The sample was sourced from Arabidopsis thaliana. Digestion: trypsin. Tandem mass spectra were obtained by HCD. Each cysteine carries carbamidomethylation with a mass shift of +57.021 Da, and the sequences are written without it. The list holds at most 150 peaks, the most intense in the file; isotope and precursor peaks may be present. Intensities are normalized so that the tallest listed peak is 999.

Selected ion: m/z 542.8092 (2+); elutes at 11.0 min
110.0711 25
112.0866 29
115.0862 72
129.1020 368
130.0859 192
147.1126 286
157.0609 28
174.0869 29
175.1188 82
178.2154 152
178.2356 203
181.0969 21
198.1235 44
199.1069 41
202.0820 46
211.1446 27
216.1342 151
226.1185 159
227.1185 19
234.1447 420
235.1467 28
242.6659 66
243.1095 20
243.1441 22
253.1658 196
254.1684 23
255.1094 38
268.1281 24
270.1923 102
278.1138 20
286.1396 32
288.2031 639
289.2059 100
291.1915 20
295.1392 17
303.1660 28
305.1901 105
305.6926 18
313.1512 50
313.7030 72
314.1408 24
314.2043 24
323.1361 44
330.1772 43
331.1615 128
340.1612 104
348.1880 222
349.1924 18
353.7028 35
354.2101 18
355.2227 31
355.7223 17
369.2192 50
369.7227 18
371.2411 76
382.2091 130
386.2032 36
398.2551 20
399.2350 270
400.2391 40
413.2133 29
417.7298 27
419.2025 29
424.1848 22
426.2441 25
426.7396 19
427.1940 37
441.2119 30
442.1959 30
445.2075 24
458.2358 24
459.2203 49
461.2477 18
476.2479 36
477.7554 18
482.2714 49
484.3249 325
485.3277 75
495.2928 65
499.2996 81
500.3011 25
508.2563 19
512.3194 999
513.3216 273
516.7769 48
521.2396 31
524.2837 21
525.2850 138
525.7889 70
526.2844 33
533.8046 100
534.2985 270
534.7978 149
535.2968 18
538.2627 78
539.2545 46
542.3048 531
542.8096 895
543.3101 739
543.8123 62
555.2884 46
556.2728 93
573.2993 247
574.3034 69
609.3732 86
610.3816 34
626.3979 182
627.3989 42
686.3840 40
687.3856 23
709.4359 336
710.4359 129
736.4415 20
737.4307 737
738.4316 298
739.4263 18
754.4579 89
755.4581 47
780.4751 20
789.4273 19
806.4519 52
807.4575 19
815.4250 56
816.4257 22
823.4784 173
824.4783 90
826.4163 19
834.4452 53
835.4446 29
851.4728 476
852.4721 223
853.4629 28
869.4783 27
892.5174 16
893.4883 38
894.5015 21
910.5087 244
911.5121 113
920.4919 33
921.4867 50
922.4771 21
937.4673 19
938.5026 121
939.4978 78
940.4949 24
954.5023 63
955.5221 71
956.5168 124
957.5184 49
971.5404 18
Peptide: IRELPQNSK (prob. 99%)
Elemental formula: C46H81N15O15 | Calculated mass: 1083.6037 Da | Intensity explained: 73% | Bonds covered: 7 of 8 | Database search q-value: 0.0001 | Precursor neutral mass: 1083.604 Da
Labelled peaks: [(147.1126, "y1"), (234.1447, "y2"), (348.1880, "y3"), (476.2479, "y4"), (573.2993, "y5"), (686.3840, "y6"), (815.4250, "y7"), (270.1923, "b2"), (399.2350, "b3"), (512.3194, "b4"), (609.3732, "b5"), (305.1901, "b5(2+)"), (737.4307, "b6"), (369.2192, "b6(2+)"), (851.4728, "b7"), (426.2441, "b7(2+)"), (938.5026, "b8"), (129.1020, "y1-18"), (130.0859, "y1-17"), (216.1342, "y2-18"), (330.1772, "y3-18"), (331.1615, "y3-17"), (458.2358, "y4-18"), (459.2203, "y4-17"), (555.2884, "y5-18"), (556.2728, "y5-17"), (954.5023, "y8-17"), (477.7554, "y8-17(2+)"), (253.1658, "b2-17"), (382.2091, "b3-17"), (495.2928, "b4-17"), (834.4452, "b7-17"), (417.7298, "b7-17(2+)"), (920.4919, "b8-18"), (921.4867, "b8-17"), (461.2477, "b8-17(2+)"), (371.2411, "a3"), (484.3249, "a4"), (709.4359, "a6"), (823.4784, "a7"), (910.5087, "a8"), (533.8046, "precursor-18(2+)"), (534.2985, "precursor-17(2+)"), (542.8096, "precursor(2+)"), (174.0869, "NS-28 internal"), (198.1235, "PQ-28 internal"), (202.0820, "NS internal"), (211.1446, "LP internal"), (226.1185, "PQ internal"), (243.1095, "QN internal"), (340.1612, "PQN internal"), (427.1940, "PQNS internal"), (112.0866, "Imm-R-17"), (235.1467, "y2 M+1"), (254.1684, "b2-17 M+1"), (305.6926, "b5(2+) M+1"), (349.1924, "y3 M+1"), (369.7227, "b6(2+) M+1"), (400.2391, "b3 M+1"), (485.3277, "a4 M+1"), (513.3216, "b4 M+1"), (534.7978, "precursor-17(2+) M+1"), (535.2968, "precursor-17(2+) M+2"), (543.3101, "precursor(2+) M+1"), (543.8123, "precursor(2+) M+2"), (574.3034, "y5 M+1"), (610.3816, "b5 M+1"), (687.3856, "y6 M+1"), (710.4359, "a6 M+1"), (738.4316, "b6 M+1"), (816.4257, "y7 M+1"), (824.4783, "a7 M+1"), (835.4446, "b7-17 M+1"), (852.4721, "b7 M+1"), (911.5121, "a8 M+1"), (939.4978, "b8 M+1"), (940.4949, "b8 M+2")]